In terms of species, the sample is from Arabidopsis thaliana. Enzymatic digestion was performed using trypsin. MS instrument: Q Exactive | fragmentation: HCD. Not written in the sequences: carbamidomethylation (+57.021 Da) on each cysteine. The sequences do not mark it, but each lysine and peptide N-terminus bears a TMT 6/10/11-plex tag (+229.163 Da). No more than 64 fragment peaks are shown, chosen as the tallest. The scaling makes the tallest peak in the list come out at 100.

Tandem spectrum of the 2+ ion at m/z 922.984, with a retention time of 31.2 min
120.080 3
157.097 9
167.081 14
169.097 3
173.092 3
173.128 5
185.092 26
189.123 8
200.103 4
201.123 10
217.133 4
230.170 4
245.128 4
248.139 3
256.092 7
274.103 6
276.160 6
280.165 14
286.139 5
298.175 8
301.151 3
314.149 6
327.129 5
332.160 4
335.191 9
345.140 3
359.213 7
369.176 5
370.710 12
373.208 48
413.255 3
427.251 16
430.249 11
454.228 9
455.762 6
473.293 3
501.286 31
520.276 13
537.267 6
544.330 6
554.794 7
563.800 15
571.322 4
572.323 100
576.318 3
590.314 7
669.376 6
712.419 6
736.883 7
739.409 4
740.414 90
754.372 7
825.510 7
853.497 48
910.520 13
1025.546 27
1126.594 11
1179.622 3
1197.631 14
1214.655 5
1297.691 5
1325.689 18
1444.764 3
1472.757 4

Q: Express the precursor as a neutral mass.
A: Taking the proton mass 1.00728 off the m/z and then multiplying by 2 gives 1843.953 Da.

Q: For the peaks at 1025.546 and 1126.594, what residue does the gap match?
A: The peaks are 101.048 apart, matching threonine (T) with residue mass 101.048.

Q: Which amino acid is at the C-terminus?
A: Residue: glycine (G).

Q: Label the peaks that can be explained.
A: 189.123 = y2 +LG, 373.208 = y4 +PS, 520.276 = y5 +F, 359.213 = b1 +E, 430.249 = b2 +A, 501.286 = b3 +A, 572.323 = b4 +A, 669.376 = b5 +P, 740.414 = b6 +A, 853.497 = b7 +I, 910.520 = b8 +G, 1025.546 = b9 +D, 1126.594 = b10 +T, 1197.631 = b11 +A, 1325.689 = b12 +Q, 1472.757 = b13 +F, 1179.622 = b11-H2O, 473.293 = a3, 544.330 = a4, 712.419 = a6, 1297.691 = a12, 1444.764 = a13, 157.097 = PS-CO internal, 167.081 = PS-H2O internal, 169.097 = AP internal, 173.092 = TA internal, 173.128 = SL-CO internal, 185.092 = PS internal, 200.103 = AQ internal, 201.123 = SL internal, 217.133 = FP-CO internal, 245.128 = FP internal, 256.092 = GDT-H2O internal, 274.103 = GDT internal, 280.165 = PSL-H2O internal, 286.139 = IGD internal, 298.175 = PSL internal, 301.151 = TAQ internal, 314.149 = FPS-H2O internal, 332.160 = FPS internal, 345.140 = GDTA internal, 454.228 = PAIGD internal, 120.080 = Imm-F, 230.170 = intact tag

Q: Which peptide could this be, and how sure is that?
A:
#1 EAAAPAIGDTAQFPSLG | 99%

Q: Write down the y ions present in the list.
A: y2, y4 and y5.

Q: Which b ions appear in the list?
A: b1, b2, b3, b4, b5, b6, b7, b8, b9, b10, b11, b12 and b13.